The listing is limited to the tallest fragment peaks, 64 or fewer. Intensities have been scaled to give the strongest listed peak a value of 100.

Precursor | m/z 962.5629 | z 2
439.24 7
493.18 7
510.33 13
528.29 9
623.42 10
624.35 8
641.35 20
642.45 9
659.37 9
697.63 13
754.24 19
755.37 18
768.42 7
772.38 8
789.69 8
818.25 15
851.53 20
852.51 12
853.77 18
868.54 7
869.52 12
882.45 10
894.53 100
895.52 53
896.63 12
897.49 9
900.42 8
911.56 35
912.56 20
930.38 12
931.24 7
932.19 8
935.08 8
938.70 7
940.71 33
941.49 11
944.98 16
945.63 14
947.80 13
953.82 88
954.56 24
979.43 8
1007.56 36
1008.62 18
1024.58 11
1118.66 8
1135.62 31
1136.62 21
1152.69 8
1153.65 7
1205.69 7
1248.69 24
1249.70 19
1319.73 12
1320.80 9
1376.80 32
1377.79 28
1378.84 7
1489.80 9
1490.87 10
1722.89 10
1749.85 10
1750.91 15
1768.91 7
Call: MSAGALGALQLPGVLTRLR (99%)
PTMs: none
Chemical formula: C84H150N26O23S
Mass error: +1.3 ppm
Intensity explained: 64%
Bonds covered: 9 of 18
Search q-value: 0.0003
Annotation:
439.24 7 ?
493.18 7 ?
510.33 13 ?
528.29 9 y4-NH3+
623.42 10 ?
624.35 8 ?
641.35 20 b8-H2O+
642.45 9 b8-H2O+ M+1
659.37 9 b8+
697.63 13 y13++
754.24 19 y14++ or b9-H2O+
755.37 18 ?
768.42 7 ?
772.38 8 b9+
789.69 8 y15++
818.25 15 y16++
851.53 20 ?
852.51 12 ?
853.77 18 y17++
868.54 7 ?
869.52 12 ?
882.45 10 b10-H2O+
894.53 100 y8-NH3+
895.52 53 y8-NH3+ M+1
896.63 12 ?
897.49 9 ?
900.42 8 b10+
911.56 35 y8+
912.56 20 y8+ M+1
930.38 12 ?
931.24 7 ?
932.19 8 ?
935.08 8 ?
938.70 7 ?
940.71 33 ?
941.49 11 ?
944.98 16 ?
945.63 14 ?
947.80 13 ?
953.82 88 parent-H2O++
954.56 24 ?
979.43 8 ?
1007.56 36 y9-NH3+
1008.62 18 y9-NH3+ M+1
1024.58 11 y9+
1118.66 8 ?
1135.62 31 y10-NH3+
1136.62 21 y10-NH3+ M+1
1152.69 8 y10+
1153.65 7 y10+ M+1
1205.69 7 ?
1248.69 24 b14-H2O+ or y11-NH3+
1249.70 19 ?
1319.73 12 y12-NH3+
1320.80 9 y12-NH3+ M+1
1376.80 32 y13-NH3+
1377.79 28 y13-NH3+ M+1
1378.84 7 ?
1489.80 9 ?
1490.87 10 ?
1722.89 10 ?
1749.85 10 b18+
1750.91 15 ?
1768.91 7 ?

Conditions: Conditions of this sample: run type: standard; material: synthetic tryptic peptide pool. Run on Orbitrap Fusion ETD, fragmented with CID. Fragment tolerance: 0.5 m/z. Sample: chemically synthesised peptides.